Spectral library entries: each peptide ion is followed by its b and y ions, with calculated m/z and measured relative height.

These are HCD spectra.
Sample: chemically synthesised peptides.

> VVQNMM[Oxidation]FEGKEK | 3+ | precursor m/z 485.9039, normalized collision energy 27
147.113|14 y1
199.144|35 b2
276.155|6 y2
327.203|3 b3
369.195|3 y6²⁺
404.250|1 y3
441.246|3 b4
442.713|6 y7²⁺
461.272|17 y4
508.233|13 y8²⁺
565.254|32 y9²⁺
572.286|6 b5
590.314|12 y5
629.284|100 y10²⁺
678.818|59 y11²⁺
737.383|19 y6
884.418|9 y7
1015.459|7 y8
1129.502|9 y9

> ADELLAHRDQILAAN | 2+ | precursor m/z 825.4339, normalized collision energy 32
133.061|14 y1
187.071|19 b2
204.098|11 y2
275.135|4 y3
316.114|36 b3
388.219|4 y4
429.198|22 b4
511.257|9 b9²⁺
542.282|7 b5
575.286|100 b10²⁺
611.339|1 y11²⁺
613.319|3 b6
631.828|82 b11²⁺
667.881|1 y12²⁺
688.370|55 b12²⁺
723.889|47 b13²⁺
732.402|2 y13²⁺
750.378|4 b7
759.407|14 b14²⁺
900.490|6 y8
906.479|4 b8
1021.506|7 b9
1037.549|13 y9
1108.586|17 y10
1149.565|8 b10
1221.670|8 y11
1262.649|7 b11
1334.754|1 y12
1375.733|4 b12
1446.770|4 b13
1517.807|1 b14

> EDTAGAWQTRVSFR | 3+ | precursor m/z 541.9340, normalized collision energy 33
175.119|4 y1
245.077|5 b2
346.124|1 b3
383.222|2 y6²⁺
409.219|1 y3
447.251|5 y7²⁺
508.288|2 y4
540.291|24 y8²⁺
575.809|17 y9²⁺
604.320|100 y10²⁺
639.839|33 y11²⁺
690.363|20 y12²⁺
747.876|4 y13²⁺

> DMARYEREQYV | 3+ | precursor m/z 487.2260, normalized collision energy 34
118.086|41 y1
247.075|7 b2
281.150|8 y2
461.714|7 b7²⁺
474.213|2 b4
526.235|35 b8²⁺
571.783|3 y8²⁺
590.264|100 b9²⁺
607.302|58 y9²⁺
671.796|14 b10²⁺
672.822|7 y10²⁺
766.319|2 b6
986.458|1 y7

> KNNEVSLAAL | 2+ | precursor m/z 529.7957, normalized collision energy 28
132.102|54 y1
203.139|81 y2
274.176|11 y3
336.669|4 b6²⁺
357.188|1 b3
387.260|3 y4
393.211|20 b7²⁺
428.730|52 b8²⁺
464.248|11 b9²⁺
474.292|4 y5
486.231|5 b4
585.299|17 b5
672.331|24 b6
785.415|62 b7
856.452|100 b8
927.489|55 b9

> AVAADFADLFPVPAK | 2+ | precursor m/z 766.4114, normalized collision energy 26
147.113|7 y1
171.113|40 b2
218.150|3 y2
242.150|45 b3
313.187|15 b4
315.203|100 y3
414.271|3 y4
428.214|14 b5
511.324|46 y5
575.282|11 b6
646.320|6 b7
658.392|26 y6
681.359|4 y13²⁺
761.346|5 b8
771.476|10 y7
874.430|9 b9
886.503|25 y8
957.540|30 y9
1021.499|8 b10
1104.609|20 y10
1217.620|4 b12
1219.636|28 y11
1290.673|17 y12
1361.710|19 y13

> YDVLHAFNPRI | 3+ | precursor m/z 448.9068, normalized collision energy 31
132.102|2 y1
193.132|2 y3²⁺
279.098|16 b2
314.658|5 b5²⁺
350.177|2 b6²⁺
378.166|3 b3
385.256|23 y3
427.735|100 y7²⁺
484.277|29 y8²⁺
499.299|17 y4
533.811|20 y9²⁺
591.325|68 y10²⁺
628.309|2 b5
646.367|37 y5
699.346|2 b6
717.404|66 y6
854.463|27 y7
967.547|5 y8

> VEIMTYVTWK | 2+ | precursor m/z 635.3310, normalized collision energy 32
147.113|9 y1
229.118|100 b2
333.192|18 y2
342.202|15 b3
434.240|35 y3
533.308|12 y4
696.372|18 y5
797.419|46 y6
928.460|46 y7
1041.544|47 y8
1170.586|8 y9

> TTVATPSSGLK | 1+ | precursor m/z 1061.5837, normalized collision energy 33
203.103|9 b2
260.197|2 y2
302.171|7 b3
317.218|8 y3
373.208|12 b4
404.250|19 y4
474.256|5 b5
491.282|5 y5
588.335|100 y6
689.383|15 y7
760.420|8 y8

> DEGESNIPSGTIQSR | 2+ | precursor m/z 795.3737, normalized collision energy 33
175.119|1 y1
245.077|6 b2
262.151|2 y2
302.098|5 b3
390.210|2 y3
423.227|1 y8²⁺
431.141|4 b4
503.294|2 y4
518.173|1 b5
632.216|3 b6
661.363|2 y6
745.300|7 b7
748.395|3 y7
845.448|100 y8
958.532|6 y9
1072.575|4 y10
1159.607|7 y11

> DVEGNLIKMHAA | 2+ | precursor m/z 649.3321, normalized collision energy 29
161.092|21 y2
215.103|98 b2
298.151|48 y3
344.145|24 b3
401.167|9 b4
429.191|28 y4
449.252|7 y8²⁺
477.763|48 y9²⁺
515.210|15 b5
542.284|100 y10²⁺
557.286|72 y5
569.290|51 b10²⁺
591.819|19 y11²⁺
604.808|43 b11²⁺
628.294|37 b6
670.370|58 y6
741.378|12 b7
783.455|26 y7
897.497|16 y8
954.519|67 y9
1000.513|29 b9
1083.562|96 y10
1137.572|6 b10